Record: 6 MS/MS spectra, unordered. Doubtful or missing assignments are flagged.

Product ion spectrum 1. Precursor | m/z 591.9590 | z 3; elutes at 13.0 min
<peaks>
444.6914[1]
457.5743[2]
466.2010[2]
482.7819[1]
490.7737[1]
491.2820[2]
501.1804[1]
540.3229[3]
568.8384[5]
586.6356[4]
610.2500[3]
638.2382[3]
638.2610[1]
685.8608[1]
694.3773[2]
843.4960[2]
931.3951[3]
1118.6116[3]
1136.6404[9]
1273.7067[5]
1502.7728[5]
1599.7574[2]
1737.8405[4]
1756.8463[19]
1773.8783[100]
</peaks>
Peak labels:
843.50: y7+
490.77: y8++ +H
1136.64: y10+ +GV
1273.71: y11+ +H
694.38: y12++ +N
1502.77: y13+ +D
501.18: b4+
638.24: b5+ +H
931.40: b8+ +GVH
466.20: b8++
1599.76: b14+
685.86: y12-NH3++
610.25: a5+
1773.88: prec+
Top candidate: C[+39.9949]KDNHGVHAQEALRR 75%

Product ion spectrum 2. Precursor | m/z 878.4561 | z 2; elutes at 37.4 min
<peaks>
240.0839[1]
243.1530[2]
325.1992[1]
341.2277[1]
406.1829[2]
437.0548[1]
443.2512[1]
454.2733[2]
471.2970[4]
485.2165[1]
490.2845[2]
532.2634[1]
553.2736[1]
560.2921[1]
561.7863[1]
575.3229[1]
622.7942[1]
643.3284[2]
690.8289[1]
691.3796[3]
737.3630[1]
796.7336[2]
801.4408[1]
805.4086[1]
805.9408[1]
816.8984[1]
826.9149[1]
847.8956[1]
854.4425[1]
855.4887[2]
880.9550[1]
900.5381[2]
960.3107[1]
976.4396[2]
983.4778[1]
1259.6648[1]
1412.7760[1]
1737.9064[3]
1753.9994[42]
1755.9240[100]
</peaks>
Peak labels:
471.30: y4+
691.38: y6+ +GY
854.44: y7+ +Y
801.44: b6+
561.79: b9++ +TYG
643.33: b10++ +Y
805.41: b13++ +PNL
454.27: y4-NH3+
553.27: b9-NH3++
1755.92: prec+
Top candidate: [+57.0215]-RVEPYVTYGYPNLK 20% or RVE[+57.0215]PYVTYGYPNLK 10%

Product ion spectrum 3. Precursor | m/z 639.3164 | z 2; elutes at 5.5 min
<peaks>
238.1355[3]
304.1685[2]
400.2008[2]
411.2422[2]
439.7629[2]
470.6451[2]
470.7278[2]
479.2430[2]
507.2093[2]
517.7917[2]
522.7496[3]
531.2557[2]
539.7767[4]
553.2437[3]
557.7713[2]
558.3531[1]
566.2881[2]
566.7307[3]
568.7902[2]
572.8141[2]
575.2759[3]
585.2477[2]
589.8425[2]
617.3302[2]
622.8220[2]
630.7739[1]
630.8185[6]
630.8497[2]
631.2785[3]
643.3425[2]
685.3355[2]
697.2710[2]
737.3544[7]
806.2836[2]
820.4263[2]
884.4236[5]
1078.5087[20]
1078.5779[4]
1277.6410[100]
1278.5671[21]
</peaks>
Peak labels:
737.35: y7+
884.42: y8+ +F
1078.51: y9+ +H[+57.0215]
575.28: y10++ +A
Top candidate: KAH[+57.0215]FTASSSER 40%

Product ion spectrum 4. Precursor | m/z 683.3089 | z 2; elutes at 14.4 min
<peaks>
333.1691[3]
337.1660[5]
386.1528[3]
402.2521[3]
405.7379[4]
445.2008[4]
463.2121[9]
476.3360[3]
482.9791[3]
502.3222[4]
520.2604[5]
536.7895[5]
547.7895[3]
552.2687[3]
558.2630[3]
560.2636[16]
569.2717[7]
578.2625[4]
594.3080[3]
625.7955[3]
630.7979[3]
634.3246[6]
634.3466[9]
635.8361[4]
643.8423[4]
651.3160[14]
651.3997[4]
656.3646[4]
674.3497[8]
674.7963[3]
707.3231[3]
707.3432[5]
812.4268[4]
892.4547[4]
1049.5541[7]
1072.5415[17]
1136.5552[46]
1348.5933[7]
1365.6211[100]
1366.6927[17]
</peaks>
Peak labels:
463.21: y3+ +C[+57.0215]QR
560.26: y4+ +P
707.32: y5+ +F
892.45: y6+ +K[+57.0215]
1136.56: y8+ +PM[+15.9949]
625.80: y9++ +N
445.20: y3-H2O+
1072.54: y8-CH4SO+
674.80: prec-NH3++
1365.62: prec+
386.15: internal PC[+57.0215]Q
Top candidate: DNPM[+15.9949]K[+57.0215]FPC[+57.0215]QR 75%

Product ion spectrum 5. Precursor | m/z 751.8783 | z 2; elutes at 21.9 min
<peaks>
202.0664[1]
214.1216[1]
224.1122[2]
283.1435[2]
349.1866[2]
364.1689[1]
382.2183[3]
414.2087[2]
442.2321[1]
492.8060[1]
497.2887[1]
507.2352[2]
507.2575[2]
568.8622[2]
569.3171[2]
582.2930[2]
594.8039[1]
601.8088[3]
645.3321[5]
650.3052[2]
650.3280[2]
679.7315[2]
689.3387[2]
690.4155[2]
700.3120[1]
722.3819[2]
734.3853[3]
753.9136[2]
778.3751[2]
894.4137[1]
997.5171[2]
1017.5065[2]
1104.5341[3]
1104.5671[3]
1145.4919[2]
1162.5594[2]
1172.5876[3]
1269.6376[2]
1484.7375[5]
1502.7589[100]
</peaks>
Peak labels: nothing assigned
Top candidate: not identified

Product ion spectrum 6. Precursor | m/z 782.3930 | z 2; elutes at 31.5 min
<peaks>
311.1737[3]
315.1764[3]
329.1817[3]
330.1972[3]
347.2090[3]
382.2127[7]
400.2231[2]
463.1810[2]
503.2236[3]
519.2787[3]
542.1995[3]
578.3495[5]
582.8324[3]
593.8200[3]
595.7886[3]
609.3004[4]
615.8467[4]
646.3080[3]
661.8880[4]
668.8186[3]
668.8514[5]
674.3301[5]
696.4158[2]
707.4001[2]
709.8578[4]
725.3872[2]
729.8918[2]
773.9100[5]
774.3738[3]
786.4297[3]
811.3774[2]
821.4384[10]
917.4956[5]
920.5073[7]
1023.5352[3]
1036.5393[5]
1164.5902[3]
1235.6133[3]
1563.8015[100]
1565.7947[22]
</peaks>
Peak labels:
463.18: b4+
503.22: b8++
609.30: b10++ +LV
329.18: y3-H2O+
Top candidate: DAFEK[+57.0215]YGHLVEAK 30% or DAFEKYGH[+57.0215]LVEAK 5%

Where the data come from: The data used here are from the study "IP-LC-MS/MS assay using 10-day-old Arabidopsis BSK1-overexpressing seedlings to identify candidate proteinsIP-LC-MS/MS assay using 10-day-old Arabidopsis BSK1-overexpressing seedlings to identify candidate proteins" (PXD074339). Organism of origin: Arabidopsis thaliana. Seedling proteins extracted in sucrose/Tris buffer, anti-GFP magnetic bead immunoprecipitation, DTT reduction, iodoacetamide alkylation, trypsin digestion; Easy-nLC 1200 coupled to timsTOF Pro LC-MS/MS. The sample: material: seedlings; time: 10 days; extract: anti-GFP immunoprecipitation. The protease used was trypsin. MS/MS on timsTOF Pro, fragmentation by CID.